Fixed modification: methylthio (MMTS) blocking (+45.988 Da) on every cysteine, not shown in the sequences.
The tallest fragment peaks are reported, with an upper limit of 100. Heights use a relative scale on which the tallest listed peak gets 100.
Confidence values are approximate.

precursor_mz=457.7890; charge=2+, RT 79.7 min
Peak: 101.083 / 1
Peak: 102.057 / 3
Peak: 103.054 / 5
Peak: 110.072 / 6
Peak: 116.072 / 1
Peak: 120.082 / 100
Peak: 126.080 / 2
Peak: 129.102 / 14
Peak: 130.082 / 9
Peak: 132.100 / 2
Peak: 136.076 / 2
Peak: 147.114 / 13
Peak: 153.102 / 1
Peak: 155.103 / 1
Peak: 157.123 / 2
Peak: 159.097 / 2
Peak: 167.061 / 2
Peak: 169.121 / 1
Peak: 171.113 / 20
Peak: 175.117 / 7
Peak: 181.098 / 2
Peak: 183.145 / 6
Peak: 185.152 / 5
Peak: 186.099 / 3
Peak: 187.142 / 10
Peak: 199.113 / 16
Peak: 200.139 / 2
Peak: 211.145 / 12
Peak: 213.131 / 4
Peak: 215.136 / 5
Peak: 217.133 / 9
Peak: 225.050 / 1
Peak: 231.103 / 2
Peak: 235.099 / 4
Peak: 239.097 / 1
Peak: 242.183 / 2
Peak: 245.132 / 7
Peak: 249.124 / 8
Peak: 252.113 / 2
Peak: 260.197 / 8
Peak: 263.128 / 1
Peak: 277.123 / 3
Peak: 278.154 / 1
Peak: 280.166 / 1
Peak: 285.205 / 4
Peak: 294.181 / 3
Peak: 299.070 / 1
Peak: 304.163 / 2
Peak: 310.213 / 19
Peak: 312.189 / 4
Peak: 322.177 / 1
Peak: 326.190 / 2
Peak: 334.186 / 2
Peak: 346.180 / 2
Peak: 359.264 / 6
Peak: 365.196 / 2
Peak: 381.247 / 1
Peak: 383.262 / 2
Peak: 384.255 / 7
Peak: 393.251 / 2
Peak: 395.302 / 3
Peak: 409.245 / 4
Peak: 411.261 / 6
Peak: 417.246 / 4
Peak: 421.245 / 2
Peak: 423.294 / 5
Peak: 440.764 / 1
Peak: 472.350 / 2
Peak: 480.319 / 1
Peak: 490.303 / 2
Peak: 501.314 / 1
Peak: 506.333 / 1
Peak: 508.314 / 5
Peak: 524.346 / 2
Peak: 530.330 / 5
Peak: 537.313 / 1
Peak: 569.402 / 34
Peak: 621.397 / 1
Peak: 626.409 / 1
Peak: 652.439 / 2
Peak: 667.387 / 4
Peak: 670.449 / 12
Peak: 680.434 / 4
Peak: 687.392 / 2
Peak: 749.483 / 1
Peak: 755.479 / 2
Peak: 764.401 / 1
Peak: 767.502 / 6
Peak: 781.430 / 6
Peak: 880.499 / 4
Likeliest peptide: FPTPLVIK
How sure: 99%
Molecular formula: C46H75N9O10; Calculated monoisotopic mass: 913.5637 Da; Mass error: -0.3 ppm; Explained intensity: 58%; Cleavages seen: 7 of 7; Measured neutral mass: 913.563 Da; Order not fixed by the main ion series: none
Annotation: 147.114 = y1+, 260.197 = y2+, 359.264 = y3+, 472.350 = y4+, 569.402 = y5+, 285.205 = y5++, 670.449 = y6+, 767.502 = y7+, 384.255 = y7++, 245.132 = b2+, 346.180 = b3+, 129.102 = y1-H2O+, 652.439 = y6-H2O+, 749.483 = y7-H2O+, 217.133 = a2+, 211.145 = PL internal, 294.181 = TPL-H2O internal, 310.213 = PLV internal, 312.189 = TPL internal, 409.245 = PTPL internal, 411.261 = TPLV internal, 423.294 = PLVI internal, 508.314 = PTPLV internal, 621.397 = PTPLVI internal, 120.082 = imm(F)

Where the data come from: The sample material stems from Solanum tuberosum. Digestion: trypsin. These spectra were measured on Q Exactive.